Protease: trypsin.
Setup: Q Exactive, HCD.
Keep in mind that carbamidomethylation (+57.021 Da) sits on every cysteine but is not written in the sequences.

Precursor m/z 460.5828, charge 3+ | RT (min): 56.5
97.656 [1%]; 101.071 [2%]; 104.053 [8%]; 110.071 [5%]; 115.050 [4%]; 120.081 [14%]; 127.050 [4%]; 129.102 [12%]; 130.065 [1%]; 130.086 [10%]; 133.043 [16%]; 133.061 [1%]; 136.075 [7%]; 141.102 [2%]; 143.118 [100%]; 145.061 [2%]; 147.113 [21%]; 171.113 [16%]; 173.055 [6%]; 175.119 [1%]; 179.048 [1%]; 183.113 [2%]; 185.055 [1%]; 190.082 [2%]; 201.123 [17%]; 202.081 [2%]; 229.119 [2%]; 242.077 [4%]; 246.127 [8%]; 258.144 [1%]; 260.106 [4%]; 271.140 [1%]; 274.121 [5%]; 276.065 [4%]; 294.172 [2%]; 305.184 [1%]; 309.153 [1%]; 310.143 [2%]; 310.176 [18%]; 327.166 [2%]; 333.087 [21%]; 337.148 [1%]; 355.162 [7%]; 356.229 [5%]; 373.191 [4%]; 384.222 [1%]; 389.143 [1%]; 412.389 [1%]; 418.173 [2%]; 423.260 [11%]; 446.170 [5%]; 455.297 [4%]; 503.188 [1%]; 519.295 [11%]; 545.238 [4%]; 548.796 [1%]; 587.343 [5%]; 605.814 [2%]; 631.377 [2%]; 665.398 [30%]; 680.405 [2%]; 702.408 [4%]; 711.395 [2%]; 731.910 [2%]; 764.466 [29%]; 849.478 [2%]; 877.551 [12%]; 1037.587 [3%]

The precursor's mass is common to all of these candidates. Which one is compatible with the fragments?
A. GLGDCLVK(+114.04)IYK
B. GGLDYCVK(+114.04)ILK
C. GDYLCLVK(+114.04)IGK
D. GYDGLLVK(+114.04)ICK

A, i.e. GLGDCLVK(+114.04)IYK. Matches (b and y ions) = 10 for A, 4 for B, 2 for C and 1 for D.

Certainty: firm
Interpreted peaks: 143.118 a2, 665.398 y4, 764.466 y5, 333.087 int(GDC), 147.113 y1, 310.176 y2, 171.113 b2, 133.043 C(cam) immonium, 129.102 y1-18, 877.551 y6, 423.260 y3, 519.295 y7^2+, 130.086 y1-17, 246.127 int(CL-28), 136.075 Y immonium, 173.055 int(GD), 446.170 int(LGDC), 274.121 int(CL), 356.229 int(K(+114.04)I), 276.065 int(DC), 455.297 int(LVK(+114.04)), 373.191 int(CLV), 1037.587 y7, 145.061 int(GD-28), 503.188 b5